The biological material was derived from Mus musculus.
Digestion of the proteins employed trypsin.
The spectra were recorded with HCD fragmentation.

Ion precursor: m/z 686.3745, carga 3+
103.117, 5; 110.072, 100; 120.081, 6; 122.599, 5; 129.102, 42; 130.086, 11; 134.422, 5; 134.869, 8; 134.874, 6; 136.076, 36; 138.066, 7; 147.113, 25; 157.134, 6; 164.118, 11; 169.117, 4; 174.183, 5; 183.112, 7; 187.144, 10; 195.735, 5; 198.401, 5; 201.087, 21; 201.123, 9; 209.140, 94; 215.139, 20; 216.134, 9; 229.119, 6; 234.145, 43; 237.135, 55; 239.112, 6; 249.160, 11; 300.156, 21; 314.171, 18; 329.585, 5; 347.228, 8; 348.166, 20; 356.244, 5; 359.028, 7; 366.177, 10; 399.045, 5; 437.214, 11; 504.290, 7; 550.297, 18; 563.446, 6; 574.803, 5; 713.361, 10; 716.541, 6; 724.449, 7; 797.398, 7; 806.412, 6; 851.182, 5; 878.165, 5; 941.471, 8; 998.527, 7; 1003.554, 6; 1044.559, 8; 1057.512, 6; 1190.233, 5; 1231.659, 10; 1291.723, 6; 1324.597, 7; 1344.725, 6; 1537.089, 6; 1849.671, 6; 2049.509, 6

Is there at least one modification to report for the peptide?
No, there is none to report.

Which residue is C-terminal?
K, lysine.

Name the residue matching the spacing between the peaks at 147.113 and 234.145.
The match is serine (S): gap 87.032, residue mass 87.032.

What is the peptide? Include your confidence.
HVEAIYIDIADRSQVLSK
Conf.: 99%
Next best: -

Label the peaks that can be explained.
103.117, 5 ?; 110.072, 100 immonium H; 120.081, 6 ?; 122.599, 5 ?; 129.102, 42 y1-H2O; 130.086, 11 y1-NH3; 134.422, 5 ?; 134.869, 8 ?; 134.874, 6 ?; 136.076, 36 immonium Y; 138.066, 7 ?; 147.113, 25 y1; 157.134, 6 ?; 164.118, 11 ?; 169.117, 4 ?; 174.183, 5 ?; 183.112, 7 int LS-H2O; 187.144, 10 ?; 195.735, 5 ?; 198.401, 5 ?; 201.087, 21 int EA; 201.123, 9 int LS; 209.140, 94 a2; 215.139, 20 y4-NH3(2+); 216.134, 9 y2-H2O; 229.119, 6 int VE; 234.145, 43 y2; 237.135, 55 b2; 239.112, 6 ?; 249.160, 11 ?; 300.156, 21 int VEA; 314.171, 18 int EAI; 329.585, 5 ?; 347.228, 8 y3; 348.166, 20 b3-H2O; 356.244, 5 ?; 359.028, 7 ?; 366.177, 10 b3; 399.045, 5 ?; 437.214, 11 b4; 504.290, 7 ?; 550.297, 18 b5; 563.446, 6 ?; 574.803, 5 ?; 713.361, 10 b6; 716.541, 6 ?; 724.449, 7 ?; 797.398, 7 b14-H2O(2+); 806.412, 6 b14(2+); 851.182, 5 ?; 878.165, 5 ?; 941.471, 8 b8; 998.527, 7 ?; 1003.554, 6 y9; 1044.559, 8 ?; 1057.512, 6 ?; 1190.233, 5 ?; 1231.659, 10 y11; 1291.723, 6 ?; 1324.597, 7 ?; 1344.725, 6 ?; 1537.089, 6 ?; 1849.671, 6 ?; 2049.509, 6 ?

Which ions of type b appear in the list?
b2, b3, b4, b5, b6, b8 and b14.

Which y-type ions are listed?
y1, y2, y3, y9 and y11.

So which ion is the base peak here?
m/z 110.072, ion immonium H, the immonium ion of histidine.